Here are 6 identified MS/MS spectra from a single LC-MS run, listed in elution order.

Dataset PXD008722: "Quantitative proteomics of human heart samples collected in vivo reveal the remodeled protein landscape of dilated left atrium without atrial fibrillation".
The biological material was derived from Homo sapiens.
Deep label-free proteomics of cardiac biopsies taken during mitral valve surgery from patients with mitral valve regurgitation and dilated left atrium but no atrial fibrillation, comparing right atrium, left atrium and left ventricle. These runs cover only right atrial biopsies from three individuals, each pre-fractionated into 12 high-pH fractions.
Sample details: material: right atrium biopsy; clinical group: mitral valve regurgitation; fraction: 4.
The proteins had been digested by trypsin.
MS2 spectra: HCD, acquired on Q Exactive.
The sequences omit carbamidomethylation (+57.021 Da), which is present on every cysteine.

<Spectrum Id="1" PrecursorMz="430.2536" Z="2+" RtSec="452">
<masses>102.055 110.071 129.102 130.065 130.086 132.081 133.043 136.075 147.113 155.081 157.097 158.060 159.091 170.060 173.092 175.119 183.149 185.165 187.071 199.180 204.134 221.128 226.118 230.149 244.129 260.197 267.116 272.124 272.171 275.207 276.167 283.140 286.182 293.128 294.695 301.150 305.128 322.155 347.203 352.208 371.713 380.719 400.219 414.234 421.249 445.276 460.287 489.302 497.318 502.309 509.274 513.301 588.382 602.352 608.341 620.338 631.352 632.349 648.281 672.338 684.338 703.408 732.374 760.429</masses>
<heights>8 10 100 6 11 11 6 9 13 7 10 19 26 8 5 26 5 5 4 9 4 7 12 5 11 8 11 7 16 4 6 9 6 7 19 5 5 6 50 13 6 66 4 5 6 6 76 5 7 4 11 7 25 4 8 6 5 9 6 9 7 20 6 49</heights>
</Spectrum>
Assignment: VGDKIATR
Confidence: 99%
Precursor mass error: +0.4 ppm
Matched intensity: 61%
Neutral mass: 858.493 Da
Explained peaks:
- a2+, 129.102
- y4+, 460.287
- y7++, 380.719
- y3+, 347.203
- y7+, 760.429
- y1+, 175.119
- y5+, 588.382
- y6+, 703.408
- y5++, 294.695
- y6++, 352.208
- a3+, 244.129
- b2+, 157.097
- b5+, 513.301
- int. AT-H2O, 155.081
- b3+, 272.124
- p-H2O++, 421.249
- y7-H2O++, 371.713
- y5-NH3++, 286.182
- y2+, 276.167
- int. GDK, 301.150
- int. GDKI, 414.234
- int. AT, 173.092
- b4+, 400.219

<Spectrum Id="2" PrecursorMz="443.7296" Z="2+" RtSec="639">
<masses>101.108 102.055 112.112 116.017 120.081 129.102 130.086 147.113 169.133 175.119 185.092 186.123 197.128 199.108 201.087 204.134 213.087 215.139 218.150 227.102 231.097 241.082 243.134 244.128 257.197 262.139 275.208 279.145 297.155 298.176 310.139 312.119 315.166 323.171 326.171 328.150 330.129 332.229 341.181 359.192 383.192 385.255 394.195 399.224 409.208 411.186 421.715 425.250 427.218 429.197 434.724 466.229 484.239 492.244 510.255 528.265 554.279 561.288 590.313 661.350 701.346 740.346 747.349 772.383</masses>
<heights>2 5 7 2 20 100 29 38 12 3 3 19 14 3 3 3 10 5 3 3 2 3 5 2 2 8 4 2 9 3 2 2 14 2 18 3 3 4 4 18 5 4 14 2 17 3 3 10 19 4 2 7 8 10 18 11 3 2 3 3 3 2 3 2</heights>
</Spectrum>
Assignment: TLSEPPDK
Confidence: 90%
Precursor mass error: +0.3 ppm
Matched intensity: 52%
Species: Homo sapiens
Neutral mass: 885.445 Da
Explained peaks:
- y1-H2O+, 129.102
- y1+, 147.113
- y1-NH3+, 130.086
- int. LSEP, 427.218
- y3+, 359.192
- b5-H2O+, 510.255
- b2-H2O+, 197.128
- b5+, 528.265
- y2+, 262.139
- b2+, 215.139
- imm. E, 102.055
- y3-H2O+, 341.181
- int. SEPP, 411.186
- y6-NH3++, 328.150
- b7+, 740.346
- y2-H2O+, 244.128
- imm. K, 101.108
- int. PPD, 310.139
- p-H2O++, 434.724

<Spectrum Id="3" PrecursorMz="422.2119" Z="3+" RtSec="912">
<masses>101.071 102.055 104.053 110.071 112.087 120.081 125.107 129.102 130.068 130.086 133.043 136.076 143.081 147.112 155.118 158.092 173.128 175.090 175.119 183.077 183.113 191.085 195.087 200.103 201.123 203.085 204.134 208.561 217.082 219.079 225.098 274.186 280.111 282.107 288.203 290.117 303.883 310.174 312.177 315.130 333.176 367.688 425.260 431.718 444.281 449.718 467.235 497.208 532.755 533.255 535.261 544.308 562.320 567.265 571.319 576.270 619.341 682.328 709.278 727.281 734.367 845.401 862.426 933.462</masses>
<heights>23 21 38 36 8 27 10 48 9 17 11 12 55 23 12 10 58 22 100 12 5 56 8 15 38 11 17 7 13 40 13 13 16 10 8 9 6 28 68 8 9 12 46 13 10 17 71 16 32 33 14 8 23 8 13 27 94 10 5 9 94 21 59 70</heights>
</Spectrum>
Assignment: LSMAQDGHIHR
Confidence: 99%
Precursor mass error: -0.3 ppm
Matched intensity: 72%
Species: Homo sapiens
Neutral mass: 1263.614 Da
Explained peaks:
- y1+, 175.119
- y6+, 734.367
- y5+, 619.341
- y8++, 467.235
- y8+, 933.462
- y2+, 312.177
- y7+, 862.426
- a2+, 173.128
- int. SM-CO, 191.085
- y3+, 425.260
- int. SM, 219.079
- b2+, 201.123
- imm. M, 104.053
- imm. H, 110.071
- y9++ isotope, 533.255
- y9++, 532.755
- y5++, 310.174
- y10++, 576.270
- y4+, 562.320
- imm. Q, 101.071
- int. MA-CO, 175.090
- y7-NH3+, 845.401
- int. AQ, 200.103
- y7++, 431.718
- y6++, 367.688
- int. MA, 203.085
- y1-NH3+, 158.092
- int. SMA, 290.117
- int. AQD, 315.130
- int. GH, 195.087
- imm. R-NH3, 112.087
- y10-H2O++, 567.265
- y4-H2O+, 544.308
- b2-H2O+, 183.113

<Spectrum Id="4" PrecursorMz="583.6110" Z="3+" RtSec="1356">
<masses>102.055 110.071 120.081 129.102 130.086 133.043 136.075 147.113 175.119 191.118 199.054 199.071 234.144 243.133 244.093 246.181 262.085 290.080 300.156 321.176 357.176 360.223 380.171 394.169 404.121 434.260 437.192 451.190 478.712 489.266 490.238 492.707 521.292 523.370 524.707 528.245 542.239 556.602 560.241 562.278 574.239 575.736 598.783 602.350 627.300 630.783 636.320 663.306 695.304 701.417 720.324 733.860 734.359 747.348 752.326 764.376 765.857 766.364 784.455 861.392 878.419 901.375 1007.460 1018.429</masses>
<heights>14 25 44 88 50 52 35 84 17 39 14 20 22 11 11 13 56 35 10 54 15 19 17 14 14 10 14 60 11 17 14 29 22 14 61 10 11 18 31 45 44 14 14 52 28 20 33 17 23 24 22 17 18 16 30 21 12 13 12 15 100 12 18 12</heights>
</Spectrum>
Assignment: AFDRHCNM[+15.9949]VLENVK
Confidence: 99%
Precursor mass error: -1.3 ppm
Matched intensity: 55%
Species: Homo sapiens
Neutral mass: 1747.811 Da
Explained peaks:
- y1-H2O+, 129.102
- y1+, 147.113
- b8++, 524.707
- b7++, 451.190
- imm. C(cam), 133.043
- y5+, 602.350
- y1-NH3+, 130.086
- p-CH4SO+++, 562.278
- b9++, 574.239
- imm. F, 120.081
- a2+, 191.118
- b12++, 752.326
- b5+, 627.300
- imm. H, 110.071
- y6+, 701.417
- b11++, 695.304
- b10++, 630.783
- y3+, 360.223
- y12-CH4SO++ isotope, 734.359
- y12-CH4SO++, 733.860
- y4+, 489.266
- int. LEN, 357.176
- b4+, 490.238
- b6++, 394.169
- imm. E, 102.055
- y12++ isotope, 766.364
- y2+, 246.181
- y12++, 765.857
- b7+, 901.375
- y7-CH4SO+, 784.455

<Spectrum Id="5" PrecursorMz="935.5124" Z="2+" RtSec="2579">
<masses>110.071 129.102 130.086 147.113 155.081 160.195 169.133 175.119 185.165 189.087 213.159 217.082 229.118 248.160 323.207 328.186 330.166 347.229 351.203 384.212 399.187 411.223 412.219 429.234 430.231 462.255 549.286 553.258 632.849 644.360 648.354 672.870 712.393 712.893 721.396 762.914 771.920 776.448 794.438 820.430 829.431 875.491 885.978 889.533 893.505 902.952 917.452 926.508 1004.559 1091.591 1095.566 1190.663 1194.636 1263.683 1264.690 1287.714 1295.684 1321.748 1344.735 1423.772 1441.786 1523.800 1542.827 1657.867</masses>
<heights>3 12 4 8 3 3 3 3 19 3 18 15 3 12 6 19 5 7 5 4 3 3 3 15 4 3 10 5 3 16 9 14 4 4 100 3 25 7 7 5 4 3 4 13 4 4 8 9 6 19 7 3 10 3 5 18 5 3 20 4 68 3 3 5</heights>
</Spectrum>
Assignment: VLDTPGPVSDLKVSDVTK
Confidence: 99%
Precursor mass error: +0.4 ppm
Matched intensity: 86%
Species: Homo sapiens
Neutral mass: 1869.010 Da
Explained peaks:
- y14++, 721.396
- y14+, 1441.786
- y15++, 771.920
- y13+, 1344.735
- b3+, 328.186
- y10+, 1091.591
- a2+, 185.165
- b2+, 213.159
- y12+, 1287.714
- y12++, 644.360
- b4+, 429.234
- int. DT, 217.082
- y13++, 672.870
- y8+, 889.533
- y1-H2O+, 129.102
- y2+, 248.160
- y5+, 549.286
- y6+, 648.354
- p-H2O++, 926.508
- y1+, 147.113
- y3+, 347.229
- y7+, 776.448
- y9+, 1004.559
- y16+, 1657.867
- int. LDT, 330.166
- int. PGPV, 351.203
- y16-H2O++, 820.430
- int. PGPVSD, 553.258
- y14-H2O++ isotope, 712.893
- y16++, 829.431
- y14-H2O+, 1423.772
- y1-NH3+, 130.086
- y17++, 885.978
- y14-H2O++, 712.393
- int. KVSD, 430.231
- y4+, 462.255
- int. PG, 155.081
- b15+, 1523.800
- y11+, 1190.663
- y15-H2O++, 762.914
- int. DT-CO, 189.087
- b4-H2O+, 411.223
- y15+, 1542.827
- int. LD, 229.118
- int. PVSD, 399.187

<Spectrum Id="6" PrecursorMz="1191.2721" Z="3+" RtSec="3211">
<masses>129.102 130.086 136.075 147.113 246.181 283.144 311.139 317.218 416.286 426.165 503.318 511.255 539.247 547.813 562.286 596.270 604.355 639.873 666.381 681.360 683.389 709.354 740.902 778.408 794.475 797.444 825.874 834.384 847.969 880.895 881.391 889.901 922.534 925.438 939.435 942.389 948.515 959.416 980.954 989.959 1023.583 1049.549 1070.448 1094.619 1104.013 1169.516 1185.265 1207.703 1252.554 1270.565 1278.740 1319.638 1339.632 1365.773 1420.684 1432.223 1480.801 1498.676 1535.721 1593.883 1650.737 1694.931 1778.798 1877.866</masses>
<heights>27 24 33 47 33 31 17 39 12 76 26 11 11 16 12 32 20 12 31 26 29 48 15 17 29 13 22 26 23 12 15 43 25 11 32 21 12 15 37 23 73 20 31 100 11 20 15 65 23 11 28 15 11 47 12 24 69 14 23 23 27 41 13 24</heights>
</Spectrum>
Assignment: YFDLGLPNRDQTDDQVTIDSALATQKYSVAVK
Confidence: 99%
Precursor mass error: +2.9 ppm
Matched intensity: 87%
Species: Homo sapiens
Neutral mass: 3570.794 Da
Explained peaks:
- y10+, 1094.619
- b3+, 426.165
- y9+, 1023.583
- y14+, 1480.801
- y11+, 1207.703
- b6+, 709.354
- y13+, 1365.773
- y1+, 147.113
- b15++, 889.901
- y16+, 1694.931
- y3+, 317.218
- b17-H2O++, 980.954
- imm. Y, 136.075
- y2+, 246.181
- b5+, 596.270
- b16++, 939.435
- a2+, 283.144
- y6+, 666.381
- y13++, 683.389
- y7+, 794.475
- y12+, 1278.740
- y1-H2O+, 129.102
- b14+, 1650.737
- a6+, 681.360
- y5+, 503.318
- y8+, 922.534
- y26++, 1432.223
- b16+, 1877.866
- y1-NH3+, 130.086
- b13+, 1535.721
- y16++, 847.969
- y15+, 1593.883
- b17++, 989.959
- b14++, 825.874
- y29+++, 1049.549
- y11++, 604.355
- b2+, 311.139
- y10++, 547.813
- y14++, 740.902
- p-H2O+++, 1185.265
- b15-NH3++, 881.391
- b11+, 1319.638
- y15++, 797.444
- b15+, 1778.798
- b15-H2O++, 880.895
- y12++, 639.873
- b12+, 1420.684
- y4+, 416.286
- a4+, 511.255
- b4+, 539.247
- b19++, 1104.013